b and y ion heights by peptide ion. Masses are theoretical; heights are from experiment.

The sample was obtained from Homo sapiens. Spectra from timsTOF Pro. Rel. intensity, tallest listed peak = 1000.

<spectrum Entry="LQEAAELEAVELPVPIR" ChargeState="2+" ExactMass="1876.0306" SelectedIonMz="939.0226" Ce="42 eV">
<masses>242.150 371.193 385.256 442.230 484.324 513.267 581.377 642.309 694.461 755.393 823.504 884.436 922.572 955.473 993.609 1054.542 1122.652 1183.584 1235.736 1296.668 1364.778 1435.816 1492.789 1506.853 1635.895</masses>
<heights>175 179 278 235 99 94 1000 94 588 184 543 242 250 121 356 344 369 68 239 94 156 47 75 87 162</heights>
<label>"b2" "b3" "y3" "b4" "y4" "b5" "y5" "b6" "y6" "b7" "y7" "b8" "y8" "b9" "y9" "b10" "y10" "b11" "y11" "b12" "y12" "y13" "b14" "y14" "y15"</label>
</spectrum>

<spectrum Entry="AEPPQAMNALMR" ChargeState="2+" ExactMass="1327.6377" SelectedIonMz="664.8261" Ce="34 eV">
<masses>395.193 419.243 490.281 604.324 735.364 806.401 934.460 1031.512 1128.565</masses>
<heights>407 510 446 230 441 1000 422 598 181</heights>
<label>"b4" "y3" "y4" "y5" "y6" "y7" "y8" "y9" "y10"</label>
</spectrum>

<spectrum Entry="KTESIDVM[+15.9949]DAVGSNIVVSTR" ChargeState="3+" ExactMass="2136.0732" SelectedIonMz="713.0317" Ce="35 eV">
<masses>363.199 462.267 518.237 553.755 559.309 561.336 674.336 674.420 675.316 773.404 788.462 875.495 932.516 1031.584 1106.503</masses>
<heights>661 479 859 1000 620 711 430 529 545 471 909 735 455 653 397</heights>
<label>"y3" "y4" "b9++" "b10++" "b5" "y5" "b6" "y6" "b13++" "b7" "y7" "y8" "y9" "y10" "b10"</label>
</spectrum>

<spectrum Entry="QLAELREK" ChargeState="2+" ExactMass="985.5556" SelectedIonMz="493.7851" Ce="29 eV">
<masses>276.155 432.257 545.341 674.383 745.420 840.457 858.504</masses>
<heights>604 621 1000 876 260 379 353</heights>
<label>"y2" "y3" "y4" "y5" "y6" "b7" "y7"</label>
</spectrum>

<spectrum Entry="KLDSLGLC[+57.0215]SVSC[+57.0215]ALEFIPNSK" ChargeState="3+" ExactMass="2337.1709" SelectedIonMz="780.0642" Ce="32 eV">
<masses>348.188 357.213 445.241 474.263 558.325 589.797 614.351 660.818 696.336 705.393 727.435 752.879 817.400 834.436 887.466 890.934 891.432 947.476 947.520 947.974 974.498 1018.557 1073.566 1178.587 1265.620 1320.629 1391.666</masses>
<heights>300 211 396 573 181 498 414 520 458 1000 282 573 423 339 357 392 396 317 145 273 247 163 313 366 485 238 234</heights>
<label>"y3" "b3" "y4" "y8++" "y5" "y10++" "b6" "b12++" "b13++" "y6" "b7" "b14++" "b15++" "y7" "b8" "b16++" "y16++" "b17++" "y8" "y17++" "b9" "y9" "b10" "y10" "y11" "b12" "b13"</label>
</spectrum>

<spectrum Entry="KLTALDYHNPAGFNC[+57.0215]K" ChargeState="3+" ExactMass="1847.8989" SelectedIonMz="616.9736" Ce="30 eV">
<masses>307.143 471.756 522.738 528.777 568.255 604.269 625.276 641.333 642.382 661.783 696.313 714.867 718.325 753.843 771.889 793.366 804.367 805.445 860.909 907.409 942.504 1044.468 1056.547 1322.558</masses>
<heights>1000 546 676 724 660 524 984 697 584 530 454 297 459 519 373 735 579 395 470 638 567 195 319 497</heights>
<label>"y2" "b8++" "y9++" "b9++" "y4" "y10++" "y5" "b12++" "b6" "y11++" "y6" "b13++" "y12++" "y13++" "b14++" "y7" "y14++" "b7" "y15++" "y8" "b8" "y9" "b9" "y11"</label>
</spectrum>

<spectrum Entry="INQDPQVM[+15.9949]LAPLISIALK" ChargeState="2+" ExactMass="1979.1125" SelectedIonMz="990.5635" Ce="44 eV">
<masses>444.318 471.220 531.350 644.434 795.400 854.571 925.608 1038.692 1185.728 1284.796 1336.693 1509.907</masses>
<heights>1000 488 805 634 244 939 780 305 708 732 780 305</heights>
<label>"y4" "b4" "y5" "y6" "b7" "y8" "y9" "y10" "y11" "y12" "b12" "y14"</label>
</spectrum>

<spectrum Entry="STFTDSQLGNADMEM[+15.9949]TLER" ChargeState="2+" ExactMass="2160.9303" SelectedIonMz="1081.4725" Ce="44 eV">
<masses>304.162 417.246 518.293 552.230 767.321 880.405 1040.439 1225.519 1282.540 1368.574</masses>
<heights>1000 634 723 794 473 831 581 107 80 777</heights>
<label>"y2" "y3" "y4" "b5" "b7" "b8" "y8" "y10" "y11" "b13"</label>
</spectrum>

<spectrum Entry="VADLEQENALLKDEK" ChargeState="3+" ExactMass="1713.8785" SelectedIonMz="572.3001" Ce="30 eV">
<masses>276.155 286.140 391.182 519.277 594.317 632.361 658.838 715.380 745.445 772.894 808.412 816.483 930.525 1059.568 1187.627 1316.669</masses>
<heights>240 427 865 432 745 526 625 464 401 573 1000 385 443 172 406 271</heights>
<label>"y2" "b3" "y3" "y4" "y10++" "y5" "y11++" "y12++" "y6" "y13++" "y14++" "y7" "y8" "y9" "y10" "y11"</label>
</spectrum>